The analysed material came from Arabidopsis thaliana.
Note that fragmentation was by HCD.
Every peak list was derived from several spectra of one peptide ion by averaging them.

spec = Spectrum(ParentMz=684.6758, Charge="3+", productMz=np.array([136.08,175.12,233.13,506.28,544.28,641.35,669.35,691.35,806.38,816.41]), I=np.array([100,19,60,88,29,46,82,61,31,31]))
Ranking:
* (+304.21)-SNYFPYGIDFGGPTGR (0.90)
Elemental formula: C88[13C]7H134N23[15N]O27
Protein match: GDSL esterase/lipase At1g29670 (At1g29670, Q9C7N4)
Protein's organism: Arabidopsis thaliana
Annotated peaks:
175.12: y1
544.28: y6
691.35: y7
806.38: y8
506.28: b2
669.35: b3
816.41: b4
641.35: a3
136.08: immonium Y